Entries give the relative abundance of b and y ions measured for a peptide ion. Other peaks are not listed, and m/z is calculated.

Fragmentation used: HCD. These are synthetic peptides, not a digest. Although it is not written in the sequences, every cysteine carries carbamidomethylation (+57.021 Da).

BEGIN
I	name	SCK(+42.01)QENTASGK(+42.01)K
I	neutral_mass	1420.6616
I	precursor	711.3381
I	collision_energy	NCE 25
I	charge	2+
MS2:
147.113 / 0.340 <y1>
248.070 / 0.520 <b2>
374.240 / 0.350 <y3>
418.175 / 0.710 <b3>
461.272 / 0.530 <y4>
532.309 / 0.340 <y5>
546.234 / 0.480 <b4>
587.807 / 1.000 <y10^2+>
633.357 / 0.330 <y6>
667.822 / 0.200 <y11^2+>
675.277 / 0.190 <b5>
747.400 / 0.600 <y7>
876.442 / 0.830 <y8>
1004.501 / 0.940 <y9>
1174.606 / 0.640 <y10>
1275.563 / 0.190 <b11>
END

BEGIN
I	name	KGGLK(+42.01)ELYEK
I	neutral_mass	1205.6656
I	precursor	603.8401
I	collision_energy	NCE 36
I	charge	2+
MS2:
147.113 / 0.910 <y1>
186.124 / 0.107 <b2>
263.671 / 0.071 <b5^2+>
276.155 / 0.589 <y2>
328.192 / 0.107 <b6^2+>
356.229 / 0.179 <b4>
384.734 / 0.054 <b7^2+>
426.229 / 0.054 <y6^2+>
439.219 / 0.661 <y3>
526.335 / 0.357 <b5>
552.303 / 0.446 <y4>
655.377 / 0.893 <b6>
681.345 / 0.339 <y5>
768.461 / 1.000 <b7>
851.451 / 0.339 <y6>
931.525 / 0.482 <b8>
964.535 / 0.089 <y7>
1021.556 / 0.250 <y8>
1060.567 / 0.286 <b9>
1078.578 / 1.000 <y9>
END

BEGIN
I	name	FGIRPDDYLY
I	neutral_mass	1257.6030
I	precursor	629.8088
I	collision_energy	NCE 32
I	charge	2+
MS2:
182.081 / 0.410 <y1>
295.165 / 0.100 <y2>
401.198 / 0.040 <b7^2+>
474.282 / 0.070 <b4>
482.730 / 0.060 <b8^2+>
686.362 / 0.080 <b6>
801.389 / 0.940 <b7>
941.436 / 0.020 <y7>
964.452 / 1.000 <b8>
1077.536 / 0.290 <b9>
1111.542 / 0.010 <y9>
END